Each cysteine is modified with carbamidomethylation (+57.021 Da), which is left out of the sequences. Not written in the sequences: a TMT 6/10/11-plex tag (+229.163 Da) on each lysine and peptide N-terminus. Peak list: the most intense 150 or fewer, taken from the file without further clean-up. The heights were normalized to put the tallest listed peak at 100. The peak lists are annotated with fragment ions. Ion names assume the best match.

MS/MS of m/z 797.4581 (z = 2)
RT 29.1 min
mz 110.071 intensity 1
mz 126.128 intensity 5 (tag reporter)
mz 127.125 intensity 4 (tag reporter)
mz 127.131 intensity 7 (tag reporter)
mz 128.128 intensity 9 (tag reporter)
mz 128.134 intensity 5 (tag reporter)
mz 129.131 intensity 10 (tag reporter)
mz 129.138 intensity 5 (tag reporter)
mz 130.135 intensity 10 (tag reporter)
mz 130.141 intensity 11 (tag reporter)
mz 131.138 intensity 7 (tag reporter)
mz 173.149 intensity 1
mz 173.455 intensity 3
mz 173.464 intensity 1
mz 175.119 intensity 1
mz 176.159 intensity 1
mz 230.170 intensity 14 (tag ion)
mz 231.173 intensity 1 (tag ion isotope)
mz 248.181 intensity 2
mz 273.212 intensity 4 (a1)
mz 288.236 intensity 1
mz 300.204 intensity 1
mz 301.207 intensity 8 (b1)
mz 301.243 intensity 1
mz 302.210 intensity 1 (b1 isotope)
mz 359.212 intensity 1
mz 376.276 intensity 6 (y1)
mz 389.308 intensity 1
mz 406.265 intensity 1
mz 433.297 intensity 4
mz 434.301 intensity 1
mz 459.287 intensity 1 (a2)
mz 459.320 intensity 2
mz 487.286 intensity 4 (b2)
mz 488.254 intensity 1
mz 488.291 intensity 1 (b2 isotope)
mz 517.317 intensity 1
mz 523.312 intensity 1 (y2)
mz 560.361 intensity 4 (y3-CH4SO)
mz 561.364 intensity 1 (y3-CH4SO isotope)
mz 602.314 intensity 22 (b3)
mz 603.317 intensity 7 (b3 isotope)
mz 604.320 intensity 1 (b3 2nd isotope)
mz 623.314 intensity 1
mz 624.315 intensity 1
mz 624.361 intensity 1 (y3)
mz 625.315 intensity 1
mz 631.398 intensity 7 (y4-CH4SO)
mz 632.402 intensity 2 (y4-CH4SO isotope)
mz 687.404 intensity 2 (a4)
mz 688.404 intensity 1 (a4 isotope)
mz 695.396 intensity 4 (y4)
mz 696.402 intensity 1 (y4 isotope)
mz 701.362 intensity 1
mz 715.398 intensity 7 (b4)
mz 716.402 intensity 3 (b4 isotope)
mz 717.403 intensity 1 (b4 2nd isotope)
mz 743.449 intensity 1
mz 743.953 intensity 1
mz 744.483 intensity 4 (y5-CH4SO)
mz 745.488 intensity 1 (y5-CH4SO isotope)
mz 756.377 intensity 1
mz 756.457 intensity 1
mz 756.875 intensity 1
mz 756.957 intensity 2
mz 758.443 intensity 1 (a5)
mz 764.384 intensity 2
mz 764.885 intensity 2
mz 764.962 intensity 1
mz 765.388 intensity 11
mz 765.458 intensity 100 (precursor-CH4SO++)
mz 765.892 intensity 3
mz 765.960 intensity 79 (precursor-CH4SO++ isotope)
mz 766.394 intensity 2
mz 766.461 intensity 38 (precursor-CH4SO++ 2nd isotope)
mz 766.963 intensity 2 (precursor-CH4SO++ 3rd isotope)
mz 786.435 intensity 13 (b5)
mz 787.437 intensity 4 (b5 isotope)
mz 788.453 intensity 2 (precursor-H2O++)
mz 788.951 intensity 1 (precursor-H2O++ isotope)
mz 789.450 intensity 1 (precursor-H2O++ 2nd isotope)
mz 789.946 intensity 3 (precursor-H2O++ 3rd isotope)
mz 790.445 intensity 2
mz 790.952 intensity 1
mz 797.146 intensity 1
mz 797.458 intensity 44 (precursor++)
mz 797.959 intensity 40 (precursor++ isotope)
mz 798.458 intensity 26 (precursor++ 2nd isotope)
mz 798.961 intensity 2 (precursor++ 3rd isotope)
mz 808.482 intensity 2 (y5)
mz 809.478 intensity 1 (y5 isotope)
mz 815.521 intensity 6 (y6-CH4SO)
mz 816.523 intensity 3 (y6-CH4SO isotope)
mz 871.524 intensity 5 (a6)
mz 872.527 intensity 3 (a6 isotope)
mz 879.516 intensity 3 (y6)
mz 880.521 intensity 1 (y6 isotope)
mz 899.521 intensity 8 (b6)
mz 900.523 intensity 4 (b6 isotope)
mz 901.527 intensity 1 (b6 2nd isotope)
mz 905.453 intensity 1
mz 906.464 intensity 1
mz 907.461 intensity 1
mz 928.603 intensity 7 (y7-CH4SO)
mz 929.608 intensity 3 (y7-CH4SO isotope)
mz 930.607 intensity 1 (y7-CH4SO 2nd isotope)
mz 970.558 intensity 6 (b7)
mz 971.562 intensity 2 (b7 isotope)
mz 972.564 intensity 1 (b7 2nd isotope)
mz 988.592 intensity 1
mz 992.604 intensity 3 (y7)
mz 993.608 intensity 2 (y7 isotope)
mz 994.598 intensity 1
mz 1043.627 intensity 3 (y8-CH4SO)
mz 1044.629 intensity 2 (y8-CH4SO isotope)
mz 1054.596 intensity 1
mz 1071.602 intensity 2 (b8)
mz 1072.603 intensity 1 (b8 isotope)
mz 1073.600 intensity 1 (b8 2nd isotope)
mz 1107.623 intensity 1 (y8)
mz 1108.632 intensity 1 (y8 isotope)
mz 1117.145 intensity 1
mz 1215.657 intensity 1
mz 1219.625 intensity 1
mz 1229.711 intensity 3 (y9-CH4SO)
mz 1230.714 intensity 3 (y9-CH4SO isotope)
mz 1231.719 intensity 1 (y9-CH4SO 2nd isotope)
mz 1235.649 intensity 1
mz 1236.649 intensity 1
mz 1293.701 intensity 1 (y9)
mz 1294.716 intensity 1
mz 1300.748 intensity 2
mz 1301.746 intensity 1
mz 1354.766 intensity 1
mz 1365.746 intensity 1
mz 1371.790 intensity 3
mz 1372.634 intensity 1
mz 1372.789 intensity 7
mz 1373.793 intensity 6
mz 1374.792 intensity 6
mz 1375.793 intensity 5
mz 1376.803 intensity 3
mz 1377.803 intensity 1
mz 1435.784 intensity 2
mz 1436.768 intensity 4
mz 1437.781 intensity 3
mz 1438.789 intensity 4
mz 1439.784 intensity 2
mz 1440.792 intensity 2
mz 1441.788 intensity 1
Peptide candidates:
1. AWDIAIATM[+15.9949]K - 0.99
Monoisotopic mass: 1592.9002 Da
Precursor mass error: +0.9 ppm
Source protein: Peptidyl-prolyl cis-trans isomerase FKBP4 (FKBP4, Q02790)
Location: 89-98
Protein's organism: Homo sapiens
Neutral mass: 1592.902 Da

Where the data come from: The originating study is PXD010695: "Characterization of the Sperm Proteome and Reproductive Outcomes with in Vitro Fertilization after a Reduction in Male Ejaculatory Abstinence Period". The specimen is from Homo sapiens. Conditions of this sample: material: sperm from semen; clinical group: normal. Digestion enzyme: trypsin. Fragmentation: HCD; instrument: Orbitrap Fusion.